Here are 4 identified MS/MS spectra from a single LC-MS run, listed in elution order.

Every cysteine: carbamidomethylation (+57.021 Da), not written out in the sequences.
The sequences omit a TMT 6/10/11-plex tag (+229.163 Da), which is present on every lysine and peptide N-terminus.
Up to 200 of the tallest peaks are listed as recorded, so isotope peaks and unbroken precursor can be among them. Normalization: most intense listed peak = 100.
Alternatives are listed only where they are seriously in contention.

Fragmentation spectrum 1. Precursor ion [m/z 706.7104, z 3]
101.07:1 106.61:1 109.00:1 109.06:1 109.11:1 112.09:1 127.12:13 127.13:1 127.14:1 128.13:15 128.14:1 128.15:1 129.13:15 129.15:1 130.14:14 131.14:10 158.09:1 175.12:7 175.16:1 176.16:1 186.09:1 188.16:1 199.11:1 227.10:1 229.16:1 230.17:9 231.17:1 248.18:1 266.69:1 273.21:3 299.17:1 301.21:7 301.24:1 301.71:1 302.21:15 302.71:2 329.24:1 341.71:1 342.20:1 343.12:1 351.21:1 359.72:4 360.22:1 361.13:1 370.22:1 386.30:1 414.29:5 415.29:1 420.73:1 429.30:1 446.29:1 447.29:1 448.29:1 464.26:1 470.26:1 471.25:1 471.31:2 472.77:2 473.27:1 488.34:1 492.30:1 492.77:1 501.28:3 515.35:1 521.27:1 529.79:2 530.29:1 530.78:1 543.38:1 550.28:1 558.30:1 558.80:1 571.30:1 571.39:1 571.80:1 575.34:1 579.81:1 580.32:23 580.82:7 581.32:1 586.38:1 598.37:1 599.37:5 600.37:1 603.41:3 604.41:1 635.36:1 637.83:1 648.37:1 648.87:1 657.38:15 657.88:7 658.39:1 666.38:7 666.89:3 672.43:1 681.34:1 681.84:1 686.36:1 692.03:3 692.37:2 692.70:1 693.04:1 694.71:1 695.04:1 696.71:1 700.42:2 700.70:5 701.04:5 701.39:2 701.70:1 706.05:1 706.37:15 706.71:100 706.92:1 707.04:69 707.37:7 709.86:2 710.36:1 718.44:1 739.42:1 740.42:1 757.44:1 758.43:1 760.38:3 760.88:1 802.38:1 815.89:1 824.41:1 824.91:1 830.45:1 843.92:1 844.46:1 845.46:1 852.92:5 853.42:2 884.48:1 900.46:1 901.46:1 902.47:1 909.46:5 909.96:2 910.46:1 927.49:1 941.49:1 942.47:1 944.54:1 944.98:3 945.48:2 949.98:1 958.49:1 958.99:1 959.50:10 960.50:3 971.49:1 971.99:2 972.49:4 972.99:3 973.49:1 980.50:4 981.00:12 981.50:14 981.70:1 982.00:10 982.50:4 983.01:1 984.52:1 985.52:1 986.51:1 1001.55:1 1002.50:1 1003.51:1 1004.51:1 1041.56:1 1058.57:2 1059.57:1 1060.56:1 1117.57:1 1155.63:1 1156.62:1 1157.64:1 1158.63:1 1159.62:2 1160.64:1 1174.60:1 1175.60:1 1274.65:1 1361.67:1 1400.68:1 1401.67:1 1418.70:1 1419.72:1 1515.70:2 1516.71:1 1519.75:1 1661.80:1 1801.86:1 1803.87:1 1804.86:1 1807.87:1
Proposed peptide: ALGQTGSDTGGPEDAKR
Probability correct: 99%
Peak identities: 101.07 = imm. Q; 112.09 = imm. R-NH3; 127.12 = reporter ion; 127.13 = reporter ion; 127.14 = reporter ion; 128.13 = reporter ion; 129.13 = reporter ion; 129.15 = reporter ion; 130.14 = reporter ion; 131.14 = reporter ion; 158.09 = y1-NH3; 175.12 = y1; 186.09 = internal-GQ; 199.11 = internal-PE-CO; 227.10 = internal-PE; 230.17 = cleaved tag; 231.17 = cleaved tag M+1; 266.69 = y2++; 273.21 = a1; 299.17 = internal-LGQ; 301.21 = b1; 302.21 = y3++; 302.71 = y3++ M+1; 351.21 = y4-NH3++; 359.72 = y4++; 360.22 = y4++ M+1; 361.13 = internal-TGSD; 386.30 = a2; 414.29 = b2; 415.29 = b2 M+1; 429.30 = internal-AK; 464.26 = y6-NH3++; 471.31 = b3; 472.77 = y6++; 473.27 = y6++ M+1; 492.77 = y7-NH3++; 501.28 = y7++; 515.35 = y2-NH3; 521.27 = y8-NH3++; 529.79 = y8++; 530.29 = y8++ M+1; 580.32 = y9++; 580.82 = y9++ M+1; 581.32 = y9++ M+2; 586.38 = y3-NH3; 599.37 = b4; 600.37 = b4 M+1; 603.41 = y3; 604.41 = y3 M+1; 637.83 = y10++; 672.43 = a5; 681.34 = y11++; 681.84 = y11++ M+1; 700.42 = b5; 700.70 = prec-H2O+++; 701.04 = prec-H2O+++ M+1; 706.71 = prec+++; 707.04 = prec+++ M+1; 707.37 = prec+++ M+2; 709.86 = y12++; 710.36 = y12++ M+1; 718.44 = y4; 739.42 = b6-H2O; 740.42 = b6-H2O M+1; 757.44 = b6; 758.43 = b6 M+1; 760.38 = y13++; 760.88 = y13++ M+1; 815.89 = y14-NH3++; 824.41 = y14++; 830.45 = y5-NH3; 843.92 = y15-H2O++; 852.92 = y15++; 853.42 = y15++ M+1; 900.46 = y16-H2O++; 909.46 = y16++; 909.96 = y16++ M+1; 910.46 = y16++ M+2; 941.49 = b8-H2O; 942.47 = b8-NH3; 959.50 = b8; 960.50 = b8 M+1; 984.52 = y7-NH3; 1001.55 = y7; 1041.56 = y8-NH3; 1058.57 = y8; 1059.57 = y8 M+1; 1117.57 = b10; 1159.62 = y9; 1174.60 = b11; 1175.60 = b11 M+1; 1274.65 = y10; 1361.67 = y11; 1400.68 = b13; 1401.67 = b13 M+1; 1418.70 = y12; 1419.72 = y12 M+1; 1515.70 = b14; 1516.71 = b14 M+1; 1519.75 = y13

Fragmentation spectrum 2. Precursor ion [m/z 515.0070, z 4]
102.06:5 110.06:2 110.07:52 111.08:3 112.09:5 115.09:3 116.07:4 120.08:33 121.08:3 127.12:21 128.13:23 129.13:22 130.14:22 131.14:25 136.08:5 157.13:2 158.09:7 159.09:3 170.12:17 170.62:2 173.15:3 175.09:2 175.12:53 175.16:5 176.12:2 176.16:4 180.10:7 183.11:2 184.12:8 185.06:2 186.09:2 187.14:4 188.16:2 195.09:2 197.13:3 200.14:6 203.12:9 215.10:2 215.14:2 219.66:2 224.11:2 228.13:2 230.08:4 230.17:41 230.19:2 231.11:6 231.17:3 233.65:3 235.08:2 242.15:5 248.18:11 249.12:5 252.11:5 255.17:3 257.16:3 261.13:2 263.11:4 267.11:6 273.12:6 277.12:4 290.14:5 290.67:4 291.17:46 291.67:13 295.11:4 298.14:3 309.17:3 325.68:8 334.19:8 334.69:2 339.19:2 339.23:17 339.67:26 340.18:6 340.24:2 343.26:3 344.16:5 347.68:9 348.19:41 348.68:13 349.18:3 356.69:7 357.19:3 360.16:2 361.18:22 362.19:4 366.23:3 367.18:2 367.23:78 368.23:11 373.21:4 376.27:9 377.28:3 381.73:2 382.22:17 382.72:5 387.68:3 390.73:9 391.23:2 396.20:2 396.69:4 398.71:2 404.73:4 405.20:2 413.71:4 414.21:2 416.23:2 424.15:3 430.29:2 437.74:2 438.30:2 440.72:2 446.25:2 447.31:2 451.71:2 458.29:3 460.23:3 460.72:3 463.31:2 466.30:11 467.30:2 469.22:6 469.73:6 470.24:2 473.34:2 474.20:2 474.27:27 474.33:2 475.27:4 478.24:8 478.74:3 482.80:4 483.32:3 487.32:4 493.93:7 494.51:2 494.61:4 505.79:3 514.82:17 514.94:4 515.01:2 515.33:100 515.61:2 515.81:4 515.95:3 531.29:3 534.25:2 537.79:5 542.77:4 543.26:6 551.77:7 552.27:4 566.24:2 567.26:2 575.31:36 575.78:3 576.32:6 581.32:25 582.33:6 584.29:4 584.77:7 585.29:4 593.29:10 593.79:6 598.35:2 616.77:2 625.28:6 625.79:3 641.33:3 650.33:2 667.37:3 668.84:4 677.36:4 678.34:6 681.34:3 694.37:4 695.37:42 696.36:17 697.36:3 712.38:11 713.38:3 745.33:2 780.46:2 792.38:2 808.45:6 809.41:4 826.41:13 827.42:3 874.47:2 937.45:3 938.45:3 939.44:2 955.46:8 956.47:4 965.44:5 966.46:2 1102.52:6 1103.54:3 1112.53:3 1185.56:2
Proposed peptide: HVDNIM(ox)FENHTIADR
Probability correct: 99%
Peak identities: 102.06 = imm. E; 110.07 = imm. H; 111.08 = imm. H M+1; 112.09 = imm. R-NH3; 120.08 = imm. F; 121.08 = imm. F M+1; 127.12 = reporter ion; 128.13 = reporter ion; 129.13 = reporter ion; 130.14 = reporter ion; 131.14 = reporter ion; 158.09 = y1-NH3; 175.12 = y1; 176.12 = y1 M+1; 184.12 = b1++; 187.14 = internal-TI-CO; 197.13 = internal-TI-H2O; 200.14 = internal-NI-CO; 215.10 = internal-VD; 215.14 = internal-TI; 224.11 = internal-NH-CO; 228.13 = internal-NI; 230.08 = internal-DN; 230.17 = cleaved tag; 231.17 = cleaved tag M+1; 233.65 = b2++; 249.12 = internal-FE-CO; 252.11 = internal-NH; 261.13 = internal-IM(ox); 267.11 = internal-M(ox)F-CO; 273.12 = y2-NH3; 277.12 = internal-FE; 290.14 = y2; 291.17 = b3++; 291.67 = b3++ M+1; 295.11 = internal-M(ox)F; 339.23 = a1; 339.67 = b4-NH3++; 340.18 = b4-NH3++ M+1; 340.24 = a1 M+1; 344.16 = y3-NH3; 347.68 = y6-H2O++; 348.19 = b4++; 356.69 = y6++; 357.19 = y6++ M+1; 361.18 = y3; 362.19 = y3 M+1; 367.23 = b1; 368.23 = b1 M+1; 404.73 = b5++; 405.20 = y7-NH3++; 413.71 = y7++; 414.21 = y7++ M+1; 424.15 = internal-M(ox)FE; 438.30 = a2; 466.30 = b2; 467.30 = b2 M+1; 469.22 = y8-H2O++; 469.73 = y8-H2O++ M+1; 474.27 = y4; 475.27 = y4 M+1; 515.01 = prec++++; 543.26 = y9-NH3++; 551.77 = y9++; 552.27 = y9++ M+1; 575.31 = y5; 581.32 = b3; 582.33 = b3 M+1; 593.29 = y10-CH4SO++; 593.79 = y10-CH4SO++ M+1; 616.77 = y10-NH3++; 625.28 = y10++; 667.37 = a4; 677.36 = b4-H2O; 678.34 = b4-NH3; 695.37 = b4; 712.38 = y6; 713.38 = y6 M+1; 780.46 = a5; 792.38 = b11++; 808.45 = b5; 826.41 = y7; 827.42 = y7 M+1; 937.45 = y8-H2O; 938.45 = y8-H2O M+1; 955.46 = y8; 956.47 = y8 M+1; 1102.52 = y9; 1103.54 = y9 M+1; 1185.56 = y10-CH4SO

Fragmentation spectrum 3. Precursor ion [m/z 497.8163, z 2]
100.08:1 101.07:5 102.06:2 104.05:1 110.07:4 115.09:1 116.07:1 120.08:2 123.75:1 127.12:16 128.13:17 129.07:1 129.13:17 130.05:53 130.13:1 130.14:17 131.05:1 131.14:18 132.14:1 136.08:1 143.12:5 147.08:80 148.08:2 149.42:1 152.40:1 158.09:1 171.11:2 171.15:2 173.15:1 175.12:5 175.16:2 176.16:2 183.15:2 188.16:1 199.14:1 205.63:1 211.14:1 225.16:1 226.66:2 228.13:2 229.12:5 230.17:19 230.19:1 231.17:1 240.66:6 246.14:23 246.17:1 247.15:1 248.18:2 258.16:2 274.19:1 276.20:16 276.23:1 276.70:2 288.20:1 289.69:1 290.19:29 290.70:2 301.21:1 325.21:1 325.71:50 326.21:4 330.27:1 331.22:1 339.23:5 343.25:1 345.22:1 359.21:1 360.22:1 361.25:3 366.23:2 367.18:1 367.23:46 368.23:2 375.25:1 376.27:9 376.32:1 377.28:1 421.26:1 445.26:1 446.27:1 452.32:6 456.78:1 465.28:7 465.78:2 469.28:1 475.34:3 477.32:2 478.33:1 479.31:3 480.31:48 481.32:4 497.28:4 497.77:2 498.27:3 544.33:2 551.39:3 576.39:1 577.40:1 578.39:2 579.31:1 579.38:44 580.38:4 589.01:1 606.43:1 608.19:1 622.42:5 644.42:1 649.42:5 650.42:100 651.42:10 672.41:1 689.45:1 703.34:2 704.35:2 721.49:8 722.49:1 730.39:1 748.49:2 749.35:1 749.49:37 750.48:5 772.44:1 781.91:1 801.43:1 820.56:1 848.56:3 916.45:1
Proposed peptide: HIVAVVQ
Probability correct: 99%
Peak identities: 101.07 = imm. Q; 110.07 = imm. H; 127.12 = reporter ion; 128.13 = reporter ion; 129.07 = y1-H2O; 129.13 = reporter ion; 130.13 = reporter ion; 130.14 = reporter ion; 131.14 = reporter ion; 132.14 = reporter ion M+1; 143.12 = internal-VA-CO; 147.08 = y1; 148.08 = y1 M+1; 171.11 = internal-VA; 171.15 = internal-VV-CO; 199.14 = internal-VV; 228.13 = y2-H2O; 229.12 = y2-NH3; 230.17 = cleaved tag; 231.17 = cleaved tag M+1; 246.14 = y2; 247.15 = y2 M+1; 325.71 = b4++; 326.21 = b4++ M+1; 339.23 = a1; 367.23 = b1; 368.23 = b1 M+1; 375.25 = b5++; 452.32 = a2; 480.31 = b2; 481.32 = b2 M+1; 551.39 = a3; 579.38 = b3; 580.38 = b3 M+1; 622.42 = a4; 650.42 = b4; 651.42 = b4 M+1; 721.49 = a5; 722.49 = a5 M+1; 749.49 = b5; 750.48 = b5 M+1; 820.56 = a6; 848.56 = b6

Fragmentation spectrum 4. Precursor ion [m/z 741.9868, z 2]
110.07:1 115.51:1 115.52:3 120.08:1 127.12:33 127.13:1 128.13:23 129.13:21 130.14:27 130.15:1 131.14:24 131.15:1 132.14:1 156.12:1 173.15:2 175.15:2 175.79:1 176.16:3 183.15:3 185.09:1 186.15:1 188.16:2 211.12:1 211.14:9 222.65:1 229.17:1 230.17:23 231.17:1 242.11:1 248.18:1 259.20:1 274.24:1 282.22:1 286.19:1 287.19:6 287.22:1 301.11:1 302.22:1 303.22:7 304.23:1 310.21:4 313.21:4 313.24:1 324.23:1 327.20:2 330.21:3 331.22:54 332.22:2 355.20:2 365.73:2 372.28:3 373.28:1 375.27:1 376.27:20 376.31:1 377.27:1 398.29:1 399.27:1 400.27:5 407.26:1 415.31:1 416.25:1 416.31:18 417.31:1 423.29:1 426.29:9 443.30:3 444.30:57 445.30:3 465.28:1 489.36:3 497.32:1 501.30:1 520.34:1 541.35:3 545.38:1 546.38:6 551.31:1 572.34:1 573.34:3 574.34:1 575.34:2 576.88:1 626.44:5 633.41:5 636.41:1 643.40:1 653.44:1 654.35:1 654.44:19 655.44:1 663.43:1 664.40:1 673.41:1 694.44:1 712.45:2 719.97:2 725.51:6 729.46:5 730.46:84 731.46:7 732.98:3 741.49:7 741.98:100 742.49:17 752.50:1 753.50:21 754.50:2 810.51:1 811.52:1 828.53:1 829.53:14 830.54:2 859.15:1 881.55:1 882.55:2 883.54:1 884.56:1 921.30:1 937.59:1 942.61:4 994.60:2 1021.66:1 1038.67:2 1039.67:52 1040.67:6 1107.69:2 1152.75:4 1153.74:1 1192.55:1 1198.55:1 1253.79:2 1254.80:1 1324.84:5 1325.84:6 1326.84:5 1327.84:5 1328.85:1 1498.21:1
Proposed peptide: TIPIVPSGIK
Probability correct: 99%
Peak identities: 127.12 = reporter ion; 127.13 = reporter ion; 128.13 = reporter ion; 129.13 = reporter ion; 130.14 = reporter ion; 131.14 = reporter ion; 131.15 = reporter ion; 132.14 = reporter ion M+1; 183.15 = internal-IP-CO; 185.09 = internal-PS; 211.14 = internal-IP; 230.17 = cleaved tag; 231.17 = cleaved tag M+1; 242.11 = internal-PSG; 303.22 = a1; 304.23 = a1 M+1; 310.21 = internal-PIV; 324.23 = internal-IPI; 331.22 = b1; 332.22 = b1 M+1; 355.20 = internal-PSGI; 365.73 = y5++; 376.27 = y1; 377.27 = y1 M+1; 407.26 = internal-PIVP; 416.31 = a2; 417.31 = a2 M+1; 423.29 = internal-IPIV; 426.29 = b2-H2O; 444.30 = b2; 445.30 = b2 M+1; 489.36 = y2; 520.34 = y8++; 541.35 = b3; 546.38 = y3; 576.88 = y9++; 626.44 = a4; 633.41 = y4; 654.44 = b4; 655.44 = b4 M+1; 712.45 = y5-H2O; 725.51 = a5; 730.46 = y5; 731.46 = y5 M+1; 732.98 = prec-H2O++; 741.98 = prec++; 742.49 = prec++ M+1; 753.50 = b5; 754.50 = b5 M+1; 829.53 = y6; 830.54 = y6 M+1; 937.59 = b7; 942.61 = y7; 994.60 = b8; 1021.66 = y8-H2O; 1039.67 = y8; 1040.67 = y8 M+1; 1107.69 = b9; 1152.75 = y9; 1153.74 = y9 M+1

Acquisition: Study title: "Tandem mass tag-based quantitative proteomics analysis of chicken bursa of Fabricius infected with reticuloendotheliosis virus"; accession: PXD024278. The sample material stems from Gallus gallus. Recorded for this sample: strain: specific-pathogen-free chicken; material: bursa of Fabricius; fraction: 5. Enzymatic digestion was performed using trypsin. MS instrument: Q Exactive Plus | fragmentation: HCD.